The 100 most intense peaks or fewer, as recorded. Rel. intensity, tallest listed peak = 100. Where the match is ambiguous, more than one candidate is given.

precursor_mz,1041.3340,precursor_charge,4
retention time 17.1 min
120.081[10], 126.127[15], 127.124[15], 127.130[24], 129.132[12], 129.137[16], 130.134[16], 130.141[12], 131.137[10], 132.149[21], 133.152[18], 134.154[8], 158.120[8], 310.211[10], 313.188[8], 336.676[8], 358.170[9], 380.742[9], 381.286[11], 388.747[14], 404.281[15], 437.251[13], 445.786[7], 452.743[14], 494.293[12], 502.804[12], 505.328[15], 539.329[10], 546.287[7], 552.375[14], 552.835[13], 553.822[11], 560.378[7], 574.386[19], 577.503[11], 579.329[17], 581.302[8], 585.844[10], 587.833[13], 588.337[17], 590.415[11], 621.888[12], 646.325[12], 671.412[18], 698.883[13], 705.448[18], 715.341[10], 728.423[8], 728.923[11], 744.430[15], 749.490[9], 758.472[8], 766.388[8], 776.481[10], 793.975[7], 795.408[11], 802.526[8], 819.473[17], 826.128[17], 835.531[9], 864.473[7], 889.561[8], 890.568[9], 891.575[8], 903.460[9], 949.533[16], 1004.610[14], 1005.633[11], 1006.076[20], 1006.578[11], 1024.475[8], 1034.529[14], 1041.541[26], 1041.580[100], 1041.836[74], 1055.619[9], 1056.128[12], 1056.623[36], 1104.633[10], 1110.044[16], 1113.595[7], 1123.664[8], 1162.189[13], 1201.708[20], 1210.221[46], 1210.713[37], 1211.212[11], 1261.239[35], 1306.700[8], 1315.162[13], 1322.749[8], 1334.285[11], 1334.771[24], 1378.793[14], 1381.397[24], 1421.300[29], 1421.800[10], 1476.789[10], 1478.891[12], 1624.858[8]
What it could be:
1. [TMTpro]-VTLSALDTSESSFTPLVVIELAQDVK[TMTpro]EETK[TMTpro] | almost certain, 99%
Modifications: a TMTpro tag on the N-terminus, a TMTpro tag on K26 and a TMTpro tag on K30; Monoisotopic mass: 4161.3130 Da; Precursor error: -1.5 ppm; Intensity explained: 41%; Bond coverage: 16 of 29; From protein: Anoctamin-10 (ANO10, Q9NW15); Residues: 3-32; Observed mass: 4161.307 Da; Order taken from the database: L3-S4, T8-E10, F13-T14, P15-V17, E20-Q23, K26-E28, T29-K30
Assignments: y2 = 552.38, y5++ = 621.89, y6++ = 671.41, y7++ = 728.92, y11++ = 949.53, y12++ = 1006.08, y13++ = 1055.62, y16++ = 1210.22, y18++ = 1334.29, y20++ = 1421.30, b1 = 404.28, b2 = 505.33, b4 = 705.45, b5 = 776.48, b6 = 889.56, b7 = 1004.61, y9-H2O++ = 819.47, y16-NH3++ = 1201.71, b5-H2O = 758.47, b13-H2O = 1624.86, a3 = 590.42, internal-PLV = 310.21, internal-LAQ = 313.19, immonium F = 120.08, tag reporter = 126.13, tag reporter = 127.12, tag reporter = 127.13, tag reporter = 129.13, tag reporter = 129.14, tag reporter = 130.13, tag reporter = 130.14, tag reporter = 131.14, tag reporter = 132.15, tag reporter = 133.15, tag reporter = 134.15, y12++ 13C = 1006.58, y13++ 13C = 1056.13, y16++ 13C = 1210.71, y16++ 13C2 = 1211.21, y20++ 13C = 1421.80

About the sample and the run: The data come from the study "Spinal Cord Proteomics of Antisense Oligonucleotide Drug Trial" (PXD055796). Organism: Homo sapiens. Sample conditions: run type: fraction series; material: spinal cord tissue; extract: high-pH reversed-phase peptide fraction; fraction: 05. The peptides result from digestion with trypsin. MS2 spectra: HCD, acquired on Orbitrap Astral.